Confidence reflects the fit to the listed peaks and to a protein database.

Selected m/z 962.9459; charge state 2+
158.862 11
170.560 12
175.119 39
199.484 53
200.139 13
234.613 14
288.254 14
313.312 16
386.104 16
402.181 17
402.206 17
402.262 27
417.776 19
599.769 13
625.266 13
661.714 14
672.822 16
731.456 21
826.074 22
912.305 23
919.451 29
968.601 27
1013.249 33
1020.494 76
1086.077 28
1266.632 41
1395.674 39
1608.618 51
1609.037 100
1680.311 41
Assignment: NNDSVEFVTVASGSVEDR - strong
PTMs: none
Precursor mass error: -2.0 ppm
Bonds covered: 5 of 17
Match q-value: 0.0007
From protein: DNA damage-binding protein 1 (A0A3Q0KTB3)
Protein's organism: Schistosoma mansoni
Observed mass: 1923.877 Da
Interpreted peaks:
1020.49,y_10
1266.63,y_12
175.12,y_1
1395.67,y_13
919.45,y_9

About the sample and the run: This sample is of Schistosoma mansoni origin. Sample conditions: material: esophageal fragment of adult worm; time: adult, 45 days after mouse infection. The protein sample was treated with trypsin for digestion. Acquired on Q Exactive HF.